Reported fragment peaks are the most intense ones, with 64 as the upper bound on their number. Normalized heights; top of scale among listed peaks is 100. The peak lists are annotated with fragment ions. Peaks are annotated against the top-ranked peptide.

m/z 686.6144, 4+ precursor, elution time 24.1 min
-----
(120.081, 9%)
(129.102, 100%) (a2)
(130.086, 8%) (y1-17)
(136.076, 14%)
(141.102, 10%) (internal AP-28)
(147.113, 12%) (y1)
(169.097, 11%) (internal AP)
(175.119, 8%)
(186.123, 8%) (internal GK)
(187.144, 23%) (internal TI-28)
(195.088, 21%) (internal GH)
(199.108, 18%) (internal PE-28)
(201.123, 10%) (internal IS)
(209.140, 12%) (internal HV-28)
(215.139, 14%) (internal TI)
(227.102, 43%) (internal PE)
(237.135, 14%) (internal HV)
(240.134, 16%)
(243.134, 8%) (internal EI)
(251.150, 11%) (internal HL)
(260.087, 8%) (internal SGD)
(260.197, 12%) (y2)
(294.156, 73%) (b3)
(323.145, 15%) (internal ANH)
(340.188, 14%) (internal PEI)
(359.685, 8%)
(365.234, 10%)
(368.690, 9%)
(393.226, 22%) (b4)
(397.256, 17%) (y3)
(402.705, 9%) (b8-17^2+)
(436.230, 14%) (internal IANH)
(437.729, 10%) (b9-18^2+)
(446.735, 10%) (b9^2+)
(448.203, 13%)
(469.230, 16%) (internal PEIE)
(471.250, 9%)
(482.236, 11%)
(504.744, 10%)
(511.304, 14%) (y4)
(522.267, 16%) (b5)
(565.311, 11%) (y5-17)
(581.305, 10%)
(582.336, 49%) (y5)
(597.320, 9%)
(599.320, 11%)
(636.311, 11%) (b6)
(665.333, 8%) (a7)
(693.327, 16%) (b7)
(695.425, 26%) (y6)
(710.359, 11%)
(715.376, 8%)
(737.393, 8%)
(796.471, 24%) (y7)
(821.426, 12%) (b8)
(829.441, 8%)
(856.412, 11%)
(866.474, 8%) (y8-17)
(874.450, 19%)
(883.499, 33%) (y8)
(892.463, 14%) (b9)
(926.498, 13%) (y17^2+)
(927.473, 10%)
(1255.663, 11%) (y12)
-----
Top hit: VGHVENGKAPEIEKSGDISTIANHLK
Probability correct: 0.99
Chemical formula: C118H195N35O40
Mass error: -0.6 ppm
Share of listed intensity explained: 78%
Bonds covered: 16 of 25
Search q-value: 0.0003

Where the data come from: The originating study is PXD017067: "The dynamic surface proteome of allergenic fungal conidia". Proteolytic enzyme: trypsin. Acquisition was done on Q Exactive.